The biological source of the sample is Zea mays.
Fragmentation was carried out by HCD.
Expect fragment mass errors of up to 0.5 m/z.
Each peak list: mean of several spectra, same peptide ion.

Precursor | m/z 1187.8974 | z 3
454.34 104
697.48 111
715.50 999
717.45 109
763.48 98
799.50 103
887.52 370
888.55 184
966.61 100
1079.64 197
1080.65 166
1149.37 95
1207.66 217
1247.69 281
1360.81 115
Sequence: HTAPGVLSMANAGPN[+0.9840]TN[+0.9840]GSQFFIC[+57.0215]TVATPWLDGK (less likely); or HTAPGVLSMANAGPNTN[+0.9840]GSQ[+0.9840]FFIC[+57.0215]TVATPWLDGK (less likely); or HTAPGVLSMAN[+0.9840]AGPNTN[+0.9840]GSQFFIC[+57.0215]TVATPWLDGK (less likely)
Localization is not certain.
Identified fragments, taking the likeliest candidate:
| m/z | ion |
|---|---|
| 697.48 | y6-H2O |
| 715.50 | y6 |
| 763.48 | b8 |
| 799.50 | y7-NH3 |
| 887.52 | y8 |
| 888.55 | y8 13C |
| 1079.64 | b11 |
| 1080.65 | b11 13C |
| 1149.37 | b23-H2O 2+ |
| 1207.66 | b13 |
| 1247.69 | y11 |
| 1360.81 | y12 |